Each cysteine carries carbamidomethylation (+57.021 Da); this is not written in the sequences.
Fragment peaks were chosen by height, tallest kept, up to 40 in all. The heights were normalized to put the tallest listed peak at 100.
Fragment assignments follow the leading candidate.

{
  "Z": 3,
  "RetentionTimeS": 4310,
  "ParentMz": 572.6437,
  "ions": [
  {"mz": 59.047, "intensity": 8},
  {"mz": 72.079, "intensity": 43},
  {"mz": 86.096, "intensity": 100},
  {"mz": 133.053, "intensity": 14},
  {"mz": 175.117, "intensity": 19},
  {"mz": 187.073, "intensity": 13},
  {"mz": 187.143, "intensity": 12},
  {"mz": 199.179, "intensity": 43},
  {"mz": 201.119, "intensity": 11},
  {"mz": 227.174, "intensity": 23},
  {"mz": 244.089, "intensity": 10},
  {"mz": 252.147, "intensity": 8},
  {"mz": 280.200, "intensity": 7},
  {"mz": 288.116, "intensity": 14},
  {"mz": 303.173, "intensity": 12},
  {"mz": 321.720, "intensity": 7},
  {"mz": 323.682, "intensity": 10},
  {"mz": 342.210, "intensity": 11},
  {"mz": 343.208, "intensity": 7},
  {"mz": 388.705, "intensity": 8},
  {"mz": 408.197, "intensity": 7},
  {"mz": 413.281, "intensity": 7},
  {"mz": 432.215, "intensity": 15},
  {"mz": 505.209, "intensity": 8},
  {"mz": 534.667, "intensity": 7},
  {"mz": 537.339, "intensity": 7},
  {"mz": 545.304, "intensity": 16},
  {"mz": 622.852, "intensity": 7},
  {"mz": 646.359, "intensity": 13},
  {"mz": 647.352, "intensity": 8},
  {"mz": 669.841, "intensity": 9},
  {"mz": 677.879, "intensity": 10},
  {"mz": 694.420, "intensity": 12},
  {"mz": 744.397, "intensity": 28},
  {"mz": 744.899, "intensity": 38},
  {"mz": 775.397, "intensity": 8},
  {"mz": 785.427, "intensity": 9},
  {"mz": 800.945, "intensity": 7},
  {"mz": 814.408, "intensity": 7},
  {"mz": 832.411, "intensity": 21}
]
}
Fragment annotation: y1 (175.117); y2 (303.173); y3 (432.215); y4 (545.304); y5 (646.359); y5^2 (323.682); y6 (775.397); y7 (832.411); b3 (342.210); b7 (785.427); y7-H2O (814.408); y7-NH3^2 (408.197); b5-NH3 (537.339); int(GET) (288.116); V immonium (72.079); L/I immonium (86.096)
Best candidate: GLK[Carbamyl]VIACVGETLEQR
Estimated probability: 0.80
Close rivals: [Carbamyl]-GLKVIACVGETLEQR (0.10)
Neutral mass: 1714.909 Da

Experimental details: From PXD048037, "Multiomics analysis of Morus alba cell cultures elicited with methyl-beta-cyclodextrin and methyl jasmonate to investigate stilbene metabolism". The sample was obtained from Morus alba. Experimental condition: material: suspension culture cells; extract: total protein, phenol extraction, tryptic digest. The proteins were cleaved with trypsin. The peptide ions were fragmented by CID; the mass spectrometer was 6550 iFunnel Q-TOF LC/MS.